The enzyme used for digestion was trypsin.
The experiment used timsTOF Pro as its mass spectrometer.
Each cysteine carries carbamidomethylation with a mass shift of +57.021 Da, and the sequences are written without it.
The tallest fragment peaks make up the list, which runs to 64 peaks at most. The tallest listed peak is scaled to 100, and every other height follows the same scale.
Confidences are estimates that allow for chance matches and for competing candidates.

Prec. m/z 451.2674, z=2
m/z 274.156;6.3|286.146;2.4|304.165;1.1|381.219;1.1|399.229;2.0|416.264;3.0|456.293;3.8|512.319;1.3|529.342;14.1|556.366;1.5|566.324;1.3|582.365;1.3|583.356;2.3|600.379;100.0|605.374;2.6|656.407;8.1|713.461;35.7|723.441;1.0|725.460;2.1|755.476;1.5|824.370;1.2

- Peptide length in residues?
  9 residues in total.

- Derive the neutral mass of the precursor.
  900.520 Da. Working: subtract the proton mass 1.00728 from the m/z, then multiply by 2.

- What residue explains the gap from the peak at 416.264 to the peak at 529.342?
  The match is leucine or isoleucine (L/I): gap 113.078, residue mass 113.084.

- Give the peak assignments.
  416.264 → y4
529.342 → y5
600.379 → y6
713.461 → y7
399.229 → y4-NH3
512.319 → y5-NH3
583.356 → y6-NH3
274.156 → a3

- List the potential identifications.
  MGLALGRLA
Probability correct: 0.99

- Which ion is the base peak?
  At m/z 600.379 the ion is y6, which denotes the last 6 residues (ALGRLA), charge 1+.

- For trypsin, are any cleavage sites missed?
  Cleavage was missed after R7, for a total of 1.

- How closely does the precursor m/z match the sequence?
  The calculated value is m/z 451.2680, and the resulting error is -1.4 ppm.

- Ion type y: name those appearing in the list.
  y4, y5, y6 and y7.